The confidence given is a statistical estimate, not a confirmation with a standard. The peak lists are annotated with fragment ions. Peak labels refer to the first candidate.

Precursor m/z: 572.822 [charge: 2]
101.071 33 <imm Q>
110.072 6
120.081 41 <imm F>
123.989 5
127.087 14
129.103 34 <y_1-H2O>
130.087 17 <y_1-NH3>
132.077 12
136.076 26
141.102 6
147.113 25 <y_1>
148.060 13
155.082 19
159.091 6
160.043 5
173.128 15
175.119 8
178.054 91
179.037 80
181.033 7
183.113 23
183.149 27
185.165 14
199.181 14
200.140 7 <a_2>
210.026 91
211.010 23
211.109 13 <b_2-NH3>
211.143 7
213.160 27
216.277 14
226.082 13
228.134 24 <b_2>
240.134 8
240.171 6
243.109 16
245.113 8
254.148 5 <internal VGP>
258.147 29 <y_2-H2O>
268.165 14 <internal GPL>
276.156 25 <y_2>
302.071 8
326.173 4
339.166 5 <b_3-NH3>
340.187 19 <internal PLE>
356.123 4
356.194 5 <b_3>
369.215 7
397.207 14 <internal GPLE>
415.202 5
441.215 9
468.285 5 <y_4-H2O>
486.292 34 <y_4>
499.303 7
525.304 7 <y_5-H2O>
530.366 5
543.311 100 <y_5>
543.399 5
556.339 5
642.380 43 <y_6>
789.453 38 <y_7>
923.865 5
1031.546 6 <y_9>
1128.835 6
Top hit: INQFVGPLEK
Est. probability: 99%
Modified residues: none
Molecular formula: C53H85N13O15
Explained intensity: 45%
Bond coverage: 8 of 9
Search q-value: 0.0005
Protein match: Complex I assembly factor ACAD9, mitochondrial (Acad9, Q8JZN5)
Position in protein: 71-80
Organism: Mus musculus
Observed mass: 1143.629 Da
Cleavage: one end was not made by the enzyme
Order not shown by the fragments: P7-L8

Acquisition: This sample is of Mus musculus origin. Cleavage enzyme: trypsin. Acquisition instrument: Q Exactive HF.